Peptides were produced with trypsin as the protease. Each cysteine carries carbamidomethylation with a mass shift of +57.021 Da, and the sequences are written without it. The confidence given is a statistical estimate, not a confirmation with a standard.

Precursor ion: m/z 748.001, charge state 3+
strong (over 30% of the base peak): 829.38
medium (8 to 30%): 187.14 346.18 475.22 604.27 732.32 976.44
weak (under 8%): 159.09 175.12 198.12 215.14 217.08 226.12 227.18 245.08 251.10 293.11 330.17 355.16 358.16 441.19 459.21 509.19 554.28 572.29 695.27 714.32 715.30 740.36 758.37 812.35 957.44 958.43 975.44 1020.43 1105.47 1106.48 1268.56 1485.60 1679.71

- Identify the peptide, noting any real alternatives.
  1. TIDELWTDYEFPQEEGNR (0.99)

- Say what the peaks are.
  y7 829.38, y8 976.44, a2 187.14, y5 604.27, y6 732.32, y4 475.22, y3 346.18, PQ internal 226.12, IDE internal 358.16, y6-NH3 715.30, b2 215.14, DE internal 245.08, b4 459.21, imm W 159.09, b5-H2O 554.28, y7-NH3 812.35, YE internal 293.11, b3 330.17, b5 572.29, y1 175.12, b4-H2O 441.19, b6-H2O 740.36, y10 1268.56, PQE internal 355.16, b6 758.37, y8-H2O 958.43, TD internal 217.08, y6-H2O 714.32, PQ-CO internal 198.12, TDYE internal 509.19

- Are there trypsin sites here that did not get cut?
  Missed cleavages: none.

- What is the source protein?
  beta-galactosidase (SMACR_06980, A0A8S8ZLJ7), residues 909 to 926.

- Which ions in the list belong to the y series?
  y1, y3, y4, y5, y6, y7, y8 and y10.